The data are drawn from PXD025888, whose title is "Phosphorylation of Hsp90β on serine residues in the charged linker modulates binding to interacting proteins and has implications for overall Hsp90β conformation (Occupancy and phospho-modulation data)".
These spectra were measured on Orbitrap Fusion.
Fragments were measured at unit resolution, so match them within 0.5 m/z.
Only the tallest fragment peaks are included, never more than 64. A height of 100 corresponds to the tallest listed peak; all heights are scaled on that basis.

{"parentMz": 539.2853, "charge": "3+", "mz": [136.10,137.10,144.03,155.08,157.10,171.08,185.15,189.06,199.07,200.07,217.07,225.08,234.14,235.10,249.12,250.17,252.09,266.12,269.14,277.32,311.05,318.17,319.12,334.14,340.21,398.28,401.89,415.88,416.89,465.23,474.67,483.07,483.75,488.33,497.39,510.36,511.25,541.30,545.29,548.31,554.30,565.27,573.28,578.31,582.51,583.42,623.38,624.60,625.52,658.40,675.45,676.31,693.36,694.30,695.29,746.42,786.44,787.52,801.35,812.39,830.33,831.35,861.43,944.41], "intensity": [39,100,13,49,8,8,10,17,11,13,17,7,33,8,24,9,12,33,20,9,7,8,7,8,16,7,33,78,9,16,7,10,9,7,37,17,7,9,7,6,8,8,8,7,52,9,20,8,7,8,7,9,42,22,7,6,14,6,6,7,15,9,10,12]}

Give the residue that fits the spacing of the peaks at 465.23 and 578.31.
The observed gap, 113.08, agrees with the residue mass of leucine or isoleucine (L/I), 113.08.

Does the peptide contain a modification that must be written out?
The answer is yes: a heavy SILAC label on K14.

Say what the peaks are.
155.08  y(1)
269.14  y(2)
340.21  y(3)
510.36  y(5)
623.38  y(6)
786.44  y(7)
266.12  b(2)
465.23  b(4)
578.31  b(5)
693.36  b(6)
830.33  b(7)
415.88  b(7)++
497.39  b(8)++
582.51  b(10)++
137.10  y(1)-H2O
252.09  y(2)-NH3
249.12  b(2)-NH3
812.39  b(7)-H2O
573.28  b(10)-H2O++
676.31  b(6)-NH3 or y(12)++
136.10  imm Y
511.25  y(5) isotope
694.30  b(6) isotope
787.52  y(7) isotope
831.35  b(7) isotope

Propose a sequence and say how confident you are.
  HQAQIDHYLGLANK[+8.0142]: firm, 99%

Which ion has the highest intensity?
For m/z 137.10, the assignment is y(1)-H2O: the last residue (K), charge 1+ after loss of water.

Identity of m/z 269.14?
Identity of m/z 269.14: y(2) - the last 2 residues (NK), charge 1+.

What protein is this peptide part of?
Reticulon-4 (RTN4, Q9NQC3), residues 1158 to 1171.

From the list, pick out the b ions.
b2, b4, b5, b6, b7, b8 and b10.